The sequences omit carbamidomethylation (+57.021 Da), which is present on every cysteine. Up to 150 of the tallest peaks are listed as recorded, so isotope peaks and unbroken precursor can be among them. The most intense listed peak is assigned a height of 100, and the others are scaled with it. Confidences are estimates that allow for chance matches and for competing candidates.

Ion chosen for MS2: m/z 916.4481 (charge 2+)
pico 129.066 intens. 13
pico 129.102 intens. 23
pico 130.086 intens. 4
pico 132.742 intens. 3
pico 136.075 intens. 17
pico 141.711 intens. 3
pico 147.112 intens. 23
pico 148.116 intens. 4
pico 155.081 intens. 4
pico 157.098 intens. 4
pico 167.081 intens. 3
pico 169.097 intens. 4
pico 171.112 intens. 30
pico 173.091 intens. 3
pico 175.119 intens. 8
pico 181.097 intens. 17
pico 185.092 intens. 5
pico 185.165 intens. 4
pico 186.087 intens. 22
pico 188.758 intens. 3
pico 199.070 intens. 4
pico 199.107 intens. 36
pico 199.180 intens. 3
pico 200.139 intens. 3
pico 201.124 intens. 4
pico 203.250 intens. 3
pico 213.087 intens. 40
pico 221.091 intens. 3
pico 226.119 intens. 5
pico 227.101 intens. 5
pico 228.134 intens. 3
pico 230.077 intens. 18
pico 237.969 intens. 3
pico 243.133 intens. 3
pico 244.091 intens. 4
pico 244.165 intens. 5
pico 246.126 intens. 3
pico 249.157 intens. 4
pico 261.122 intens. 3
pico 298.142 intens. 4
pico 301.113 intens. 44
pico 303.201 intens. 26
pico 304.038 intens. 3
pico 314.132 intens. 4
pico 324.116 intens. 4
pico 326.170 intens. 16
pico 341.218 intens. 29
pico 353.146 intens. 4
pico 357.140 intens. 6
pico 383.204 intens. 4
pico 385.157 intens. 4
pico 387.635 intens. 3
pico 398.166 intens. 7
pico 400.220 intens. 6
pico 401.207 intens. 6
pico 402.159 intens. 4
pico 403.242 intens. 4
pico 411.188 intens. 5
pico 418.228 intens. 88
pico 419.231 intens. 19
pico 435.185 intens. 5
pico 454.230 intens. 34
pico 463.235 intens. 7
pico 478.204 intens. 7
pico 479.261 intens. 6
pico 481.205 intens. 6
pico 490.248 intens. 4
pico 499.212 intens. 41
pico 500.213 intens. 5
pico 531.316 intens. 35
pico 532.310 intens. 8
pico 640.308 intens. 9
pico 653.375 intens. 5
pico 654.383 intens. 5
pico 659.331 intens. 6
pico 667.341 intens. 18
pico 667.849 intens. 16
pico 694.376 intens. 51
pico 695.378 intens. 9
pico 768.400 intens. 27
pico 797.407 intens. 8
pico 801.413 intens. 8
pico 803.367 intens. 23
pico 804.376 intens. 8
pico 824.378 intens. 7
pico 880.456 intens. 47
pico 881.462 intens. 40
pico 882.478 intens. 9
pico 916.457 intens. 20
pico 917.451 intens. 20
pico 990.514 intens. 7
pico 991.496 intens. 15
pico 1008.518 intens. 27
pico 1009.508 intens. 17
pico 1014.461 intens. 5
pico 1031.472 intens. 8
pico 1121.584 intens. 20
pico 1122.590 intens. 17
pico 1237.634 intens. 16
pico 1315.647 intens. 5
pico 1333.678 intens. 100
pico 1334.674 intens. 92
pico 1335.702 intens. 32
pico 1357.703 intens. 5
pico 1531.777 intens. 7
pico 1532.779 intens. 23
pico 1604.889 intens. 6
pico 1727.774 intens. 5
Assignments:
mz,ion
129.066,b2
129.102,y1-18
130.086,y1-17
136.075,immonium Y
147.112,y1
148.116,y1 iso1
157.098,int(GV)
171.112,int(PT-28)
181.097,int(PT-18)
185.092,int(DP-28)
186.087,b3
199.107,int(PT)
213.087,int(DP)
230.077,int(GGD)
301.113,b4
303.201,y3
314.132,int(DPT)
326.170,int(PDI)
398.166,b5
400.220,y4-18
401.207,y4-17
411.188,int(DPTP)
418.228,y4
419.231,y4 iso1
454.230,int(PDIQ)
463.235,int(WYI)
478.204,int(QWY)
481.205,b6-18
499.212,b6
500.213,b6 iso1
531.316,y5
640.308,int(PDIQW)
667.341,y11^2+
667.849,y11^2+ iso1
694.376,y6
695.378,y6 iso1
803.367,int(PDIQWY)
804.376,int(PDIQWY) iso1
824.378,b9
880.456,y7
881.462,y7 iso1
991.496,y8-17
1008.518,y8
1121.584,y9
1122.590,y9 iso1
1333.678,y11
1334.674,y11 iso1
1531.777,y13
Leading candidate: AGGDPTPDIQWYIN[+0.9840]GVK (99%)
Mods: deamidation on N14
Elemental formula: C83H122N20O27
Error: +1.5 ppm
Intensity explained: 73%
Cleavages seen: 13 of 16
Taxon: Mytilus edulis
Neutral mass: 1830.882 Da
Residues the ladder does not order: A1-G2, P7-D8, G15-V16

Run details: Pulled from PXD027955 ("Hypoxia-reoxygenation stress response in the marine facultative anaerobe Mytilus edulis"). Organism of origin: Mytilus edulis. The peptides come from proteins digested with trypsin. Instrument used: Q Exactive.